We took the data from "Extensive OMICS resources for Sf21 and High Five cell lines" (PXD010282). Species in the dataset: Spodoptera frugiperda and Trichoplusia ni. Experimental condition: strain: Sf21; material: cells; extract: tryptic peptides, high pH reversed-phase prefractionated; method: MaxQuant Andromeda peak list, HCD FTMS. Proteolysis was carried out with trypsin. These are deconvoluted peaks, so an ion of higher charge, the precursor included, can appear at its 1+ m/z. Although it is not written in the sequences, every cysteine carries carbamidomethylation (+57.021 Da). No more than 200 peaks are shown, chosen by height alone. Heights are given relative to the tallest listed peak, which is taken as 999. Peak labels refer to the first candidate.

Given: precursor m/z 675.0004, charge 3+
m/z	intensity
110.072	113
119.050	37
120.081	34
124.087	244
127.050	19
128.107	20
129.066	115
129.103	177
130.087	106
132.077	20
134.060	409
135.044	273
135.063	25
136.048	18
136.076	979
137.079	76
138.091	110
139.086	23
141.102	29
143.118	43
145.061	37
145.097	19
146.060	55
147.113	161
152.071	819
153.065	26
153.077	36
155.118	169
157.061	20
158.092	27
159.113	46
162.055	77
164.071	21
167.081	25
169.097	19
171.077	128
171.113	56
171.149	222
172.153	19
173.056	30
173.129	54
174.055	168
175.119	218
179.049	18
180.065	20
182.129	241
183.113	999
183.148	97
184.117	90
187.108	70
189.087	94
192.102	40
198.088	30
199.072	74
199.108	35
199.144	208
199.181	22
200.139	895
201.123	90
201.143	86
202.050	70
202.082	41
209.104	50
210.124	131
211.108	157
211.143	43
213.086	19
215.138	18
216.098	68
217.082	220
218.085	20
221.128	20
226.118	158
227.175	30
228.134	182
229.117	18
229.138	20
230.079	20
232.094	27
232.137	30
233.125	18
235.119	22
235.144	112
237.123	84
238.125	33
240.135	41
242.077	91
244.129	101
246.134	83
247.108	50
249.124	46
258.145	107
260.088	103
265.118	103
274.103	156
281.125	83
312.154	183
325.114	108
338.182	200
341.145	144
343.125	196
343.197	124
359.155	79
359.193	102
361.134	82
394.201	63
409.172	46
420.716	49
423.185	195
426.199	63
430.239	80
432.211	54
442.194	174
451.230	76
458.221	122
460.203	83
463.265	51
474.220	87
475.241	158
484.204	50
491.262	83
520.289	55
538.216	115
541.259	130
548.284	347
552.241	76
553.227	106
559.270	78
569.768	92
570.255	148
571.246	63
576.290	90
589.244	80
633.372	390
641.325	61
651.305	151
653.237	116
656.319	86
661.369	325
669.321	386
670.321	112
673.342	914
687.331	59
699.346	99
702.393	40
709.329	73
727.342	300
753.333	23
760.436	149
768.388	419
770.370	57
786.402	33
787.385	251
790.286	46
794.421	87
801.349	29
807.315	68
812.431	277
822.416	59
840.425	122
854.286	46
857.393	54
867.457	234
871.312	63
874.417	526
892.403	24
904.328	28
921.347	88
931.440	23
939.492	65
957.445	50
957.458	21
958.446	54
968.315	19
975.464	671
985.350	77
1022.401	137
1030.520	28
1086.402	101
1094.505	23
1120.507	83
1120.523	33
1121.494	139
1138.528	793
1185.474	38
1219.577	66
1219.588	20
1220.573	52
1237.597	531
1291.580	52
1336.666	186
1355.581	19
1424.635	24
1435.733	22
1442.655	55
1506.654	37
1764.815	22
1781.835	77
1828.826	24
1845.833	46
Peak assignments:
y1 +R	175.119
y2 +Y	338.182
y3 +H	475.241
y4 +T	576.290
y5 +P	673.342
y6 +N	787.385
y6^2	394.201
y7 +S	874.417
y8 +T	975.464
y9 +Y	1138.528
y9^2	569.768
y10 +V	1237.597
y11 +V	1336.666
y12 +V	1435.733
b2 +QV	228.134
b7	687.331
b8 +V	786.402
y1-17	158.092
y5-17	656.319
y7-17	857.393
y8-18	957.458
y8-17	958.446
y9-18	1120.523
y9-17	1121.494
b2-18	210.124
b2-17	211.108
b3-17	312.154
b4-18	426.199
b5-17	484.204
b6-18	570.255
b8-18	768.388
b9-18	867.457
b10-18	1030.520
b12-17	1219.588
a2	200.139
parent-17^3	669.321
int. GS-18	127.050
int. GS	145.061
int. SV-28	159.113
int. SV-18	169.097
int. TS-18	171.077
int. PT-28	171.113
int. VV-28	171.149
int. DG	173.056
int. VT-28	173.129
int. VT-18	183.113
int. SV	187.108
int. TS	189.087
int. TD-18	199.072
int. PT	199.108
int. VV	199.144
int. VT	201.123
int. SN	202.082
int. TD	217.082
int. GSV-18	226.118
int. YT-28	237.123
int. DGS-18	242.077
int. GSV	244.129
int. YT-18	247.108
int. DGS	260.088
int. YT	265.118
int. TDG	274.103
int. GSVV	343.197
int. DGSV	359.155
int. TDGS	361.134
imm H	110.072
imm Y	136.076
imm Y M+1	137.079
int. VV-28 M+1	172.153
int. VT-18 M+1	184.117
a2 M+1	201.143
int. TD M+1	218.085
b2 M+1	229.138
int. YT-28 M+1	238.125
Proposed sequence: QVTDGSVVVYTSNPTHYR
Probability: 0.99
Modified residues: none
Precursor error: -0.6 ppm
Matched intensity: 54%
Precursor neutral mass: 2021.979 Da
Order not fixed by the main ion series: Q1-V2, T3-S6